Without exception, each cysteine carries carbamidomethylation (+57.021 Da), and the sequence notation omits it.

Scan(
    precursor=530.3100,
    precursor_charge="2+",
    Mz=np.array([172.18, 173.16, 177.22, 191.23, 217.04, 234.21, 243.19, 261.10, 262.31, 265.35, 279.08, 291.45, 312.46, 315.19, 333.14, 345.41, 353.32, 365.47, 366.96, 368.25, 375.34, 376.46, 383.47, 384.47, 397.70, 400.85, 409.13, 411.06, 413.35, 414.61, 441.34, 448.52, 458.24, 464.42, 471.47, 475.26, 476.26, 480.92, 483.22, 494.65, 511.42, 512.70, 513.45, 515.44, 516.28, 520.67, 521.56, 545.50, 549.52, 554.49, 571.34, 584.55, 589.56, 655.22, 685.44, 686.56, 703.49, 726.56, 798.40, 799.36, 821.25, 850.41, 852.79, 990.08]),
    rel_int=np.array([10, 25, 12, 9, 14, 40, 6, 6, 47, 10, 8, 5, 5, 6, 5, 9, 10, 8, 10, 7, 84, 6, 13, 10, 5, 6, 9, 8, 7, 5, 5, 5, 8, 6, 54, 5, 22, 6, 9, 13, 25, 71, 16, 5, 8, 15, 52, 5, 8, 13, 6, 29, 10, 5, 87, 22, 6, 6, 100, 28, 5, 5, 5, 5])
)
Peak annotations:
ion	m/z
b(7)	798.40
b(6)	685.44
y(3)	375.34
b(4)	471.47
precursor-H2O++	521.56
y(2)	262.31
b(6) 13C	686.56
y(5)	589.56
y(3) 13C	376.46
b(2)-H2O	243.19
b(2)	261.10
Likeliest peptide: LFPIVN(+0.98)IN(+0.98)K, probability 40% or NFLTLPNIK, probability 15%

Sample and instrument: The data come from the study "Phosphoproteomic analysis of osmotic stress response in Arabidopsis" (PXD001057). Species sampled: Arabidopsis thaliana. Recorded for this sample: strain: Columbia-0; genotype: wild type; time: 10 d growth, 5 min treatment; medium: modified Murashige and Skoog liquid medium with 1% sucrose; extract: soluble fraction, phosphopeptides enriched by TiO2; fraction: SCX fraction 8. Source instrument: LTQ Orbitrap. Expect fragment mass errors of up to 0.5 m/z.